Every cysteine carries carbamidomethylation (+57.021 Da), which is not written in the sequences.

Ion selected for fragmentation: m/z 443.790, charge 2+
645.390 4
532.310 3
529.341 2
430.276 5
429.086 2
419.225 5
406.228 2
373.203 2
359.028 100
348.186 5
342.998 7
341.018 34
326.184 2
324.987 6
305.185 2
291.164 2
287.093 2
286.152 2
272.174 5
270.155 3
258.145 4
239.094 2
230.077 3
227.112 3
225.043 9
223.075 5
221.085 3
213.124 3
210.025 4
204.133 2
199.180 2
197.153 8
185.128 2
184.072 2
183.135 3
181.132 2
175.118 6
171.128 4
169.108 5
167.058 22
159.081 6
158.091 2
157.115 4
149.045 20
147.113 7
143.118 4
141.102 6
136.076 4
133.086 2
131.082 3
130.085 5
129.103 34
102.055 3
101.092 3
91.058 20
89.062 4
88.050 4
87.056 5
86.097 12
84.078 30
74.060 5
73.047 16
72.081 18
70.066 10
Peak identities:
86.097,immonium L/I
129.103,y1-H2O
130.085,y1-NH3
147.113,y1
258.145,y6-NH3²⁺
291.164,y3
348.186,y4
419.225,y5
532.310,y6
645.390,y7
Sequence: KIILAGGSK 90%
Chemical formula: C40H75N11O11; Calculated mass: 885.5648 Da; Bonds covered: 6 of 8; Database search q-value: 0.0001; Protein's organism: Streptococcus pneumoniae; Neutral mass: 885.565 Da; Order not fixed by the main ion series: K1-I2, G7-S8

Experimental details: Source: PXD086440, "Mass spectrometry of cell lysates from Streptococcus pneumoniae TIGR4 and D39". Species listed for the study: Streptococcus pneumoniae TIGR4 and Streptococcus pneumoniae D39. Sample details: strain: TIGR4; genotype: wild type; material: cell lysate; extract: size-exclusion fractions 4-5, >10 kDa, SDS-PAGE band. Enzyme: trypsin. The spectra were recorded on Q Exactive HF.